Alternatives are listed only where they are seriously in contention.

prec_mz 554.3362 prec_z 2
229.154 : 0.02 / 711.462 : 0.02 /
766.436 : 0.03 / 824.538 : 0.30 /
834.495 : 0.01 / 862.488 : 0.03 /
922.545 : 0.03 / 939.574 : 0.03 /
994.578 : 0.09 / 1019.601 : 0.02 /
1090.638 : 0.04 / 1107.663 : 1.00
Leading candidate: APDIRGRIPL (0.99)
Modified residues: none | Elemental formula: C49H86N16O13 | Theoretical neutral mass: 1106.6560 Da | Mass error: +1.6 ppm | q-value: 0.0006 | Residues whose order the peaks leave open: A1-P2, R5-R7, P9-L10
Labelled peaks: 229.15 [y2+], 711.46 [y6+], 824.54 [y7+], 939.57 [y8+], 766.44 [b7+], 922.55 [y8-NH3+], 1019.60 [y9-NH3+], 862.49 [b8-NH3+], 1107.66 [precursor+]

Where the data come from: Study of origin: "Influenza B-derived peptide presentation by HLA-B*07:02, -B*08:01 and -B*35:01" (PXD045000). The sample was obtained from Homo sapiens. Experimental condition: strain: C1R.B*07:02; material: B-lymphoblastoid cells; genotype: transfected with HLA-B*07:02; treatment: uninfected; extract: HLA class I peptides immunopurified with W6/32 antibody; fraction: pool 8. These peptides were analyzed without prior protease digestion. Data were collected on Q Exactive.